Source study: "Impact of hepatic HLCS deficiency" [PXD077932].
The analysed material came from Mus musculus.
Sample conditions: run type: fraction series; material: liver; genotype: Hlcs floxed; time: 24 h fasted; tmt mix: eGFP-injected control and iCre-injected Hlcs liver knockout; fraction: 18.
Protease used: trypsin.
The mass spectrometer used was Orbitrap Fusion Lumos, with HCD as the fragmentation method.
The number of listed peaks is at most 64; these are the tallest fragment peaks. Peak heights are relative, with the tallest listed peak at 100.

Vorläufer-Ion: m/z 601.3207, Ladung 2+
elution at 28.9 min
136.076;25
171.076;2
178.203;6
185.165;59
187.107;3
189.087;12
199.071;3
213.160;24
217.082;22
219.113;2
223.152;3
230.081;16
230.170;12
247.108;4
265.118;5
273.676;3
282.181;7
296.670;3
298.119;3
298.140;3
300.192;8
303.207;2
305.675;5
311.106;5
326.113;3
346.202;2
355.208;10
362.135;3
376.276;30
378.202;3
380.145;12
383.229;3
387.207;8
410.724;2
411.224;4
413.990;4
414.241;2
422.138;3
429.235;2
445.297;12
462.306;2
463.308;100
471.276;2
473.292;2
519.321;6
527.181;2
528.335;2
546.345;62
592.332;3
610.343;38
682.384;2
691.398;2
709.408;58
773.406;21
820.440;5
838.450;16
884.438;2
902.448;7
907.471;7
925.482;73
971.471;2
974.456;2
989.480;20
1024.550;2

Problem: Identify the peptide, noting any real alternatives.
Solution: LVSEYM(+15.99)SK(+229.16), confident, 99%

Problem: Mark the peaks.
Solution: 376.276 -> y1 | 463.308 -> y2 | 610.343 -> y3 | 773.406 -> y4 | 387.207 -> y4(2+) | 902.448 -> y5 | 989.480 -> y6 | 213.160 -> b2 | 300.192 -> b3 | 429.235 -> b4 | 445.297 -> y2-H2O | 546.345 -> y3-CH4SO | 592.332 -> y3-H2O | 709.408 -> y4-CH4SO | 355.208 -> y4-CH4SO(2+) | 378.202 -> y4-H2O(2+) | 838.450 -> y5-CH4SO | 884.438 -> y5-H2O | 925.482 -> y6-CH4SO | 971.471 -> y6-H2O | 1024.550 -> y7-CH4SO | 282.181 -> b3-H2O | 411.224 -> b4-H2O | 185.165 -> a2 | 187.107 -> internal VS | 189.087 -> internal SE-CO | 199.071 -> internal SE-H2O | 217.082 -> internal SE | 311.106 -> internal YM(+15.99) | 362.135 -> internal SEY-H2O | 380.145 -> internal SEY | 527.181 -> internal SEYM(+15.99) | 136.076 -> imm. Y | 230.170 -> whole tag